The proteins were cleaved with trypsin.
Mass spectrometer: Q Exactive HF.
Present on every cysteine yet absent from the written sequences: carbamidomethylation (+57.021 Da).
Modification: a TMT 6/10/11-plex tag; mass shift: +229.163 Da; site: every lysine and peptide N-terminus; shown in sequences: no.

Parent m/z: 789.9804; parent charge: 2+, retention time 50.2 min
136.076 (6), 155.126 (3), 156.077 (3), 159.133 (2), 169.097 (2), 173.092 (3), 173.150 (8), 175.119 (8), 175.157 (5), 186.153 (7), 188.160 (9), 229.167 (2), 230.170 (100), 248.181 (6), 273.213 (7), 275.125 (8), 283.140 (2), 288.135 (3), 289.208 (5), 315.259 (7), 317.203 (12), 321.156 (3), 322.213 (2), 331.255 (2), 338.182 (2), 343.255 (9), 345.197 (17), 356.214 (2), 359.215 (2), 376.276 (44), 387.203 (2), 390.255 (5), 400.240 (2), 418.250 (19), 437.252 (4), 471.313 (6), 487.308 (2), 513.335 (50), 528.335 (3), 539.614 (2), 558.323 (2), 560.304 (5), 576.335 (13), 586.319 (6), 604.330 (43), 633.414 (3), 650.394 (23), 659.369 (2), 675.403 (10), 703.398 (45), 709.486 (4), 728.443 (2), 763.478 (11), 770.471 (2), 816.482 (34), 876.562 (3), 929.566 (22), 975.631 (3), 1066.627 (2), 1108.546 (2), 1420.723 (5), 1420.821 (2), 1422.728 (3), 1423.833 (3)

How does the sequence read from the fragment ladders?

Taking the precursor at m/z 789.9804 with its charge of 2+, we get a neutral mass of 1577.946 Da.

From the C-terminus, the y series, with water plus one proton (19.018) as its origin:
y1 376.276: +357.258 = K(+229.16)
y2 513.335: +137.059 = H
y3 650.394: +137.059 = H
y4 763.478: +113.084 = L/I
y5 876.562: +113.084 = L/I
y6 975.631: +99.069 = V
From the end of the y ladder to the whole peptide (MH+): 603.32 = residues not identified by this step

b series, read from the N-terminus, beginning at a proton (1.007):
b1 317.203: +316.196 = S with the terminal +229.16
b2 418.250: +101.047 = T
b3 604.330: +186.080 = W
b4 703.398: +99.068 = V
b5 816.482: +113.084 = L/I
b6 929.566: +113.084 = L/I
b7 1066.627: +137.061 = H
Gap from the last b ion to MH+ - H2O: 494.32 = a gap consistent with H + K(+229.16)

The peptide matched here is STWVILHHK; its mass is calculated as 1577.945 Da. Caveat: nothing in these steps tells L from I.

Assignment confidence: 0.99
Fragment assignments: 376.276 -> y(1)+, 513.335 -> y(2)+, 650.394 -> y(3)+, 763.478 -> y(4)+, 876.562 -> y(5)+, 975.631 -> y(6)+, 317.203 -> b(1)+, 418.250 -> b(2)+, 604.330 -> b(3)+, 703.398 -> b(4)+, 816.482 -> b(5)+, 929.566 -> b(6)+, 1066.627 -> b(7)+, 400.240 -> b(2)-H2O+, 586.319 -> b(3)-H2O+, 289.208 -> a(1)+, 390.255 -> a(2)+, 576.335 -> a(3)+, 675.403 -> a(4)+, 275.125 -> int(HH), 288.135 -> int(TW), 387.203 -> int(TWV), 230.170 -> cleaved tag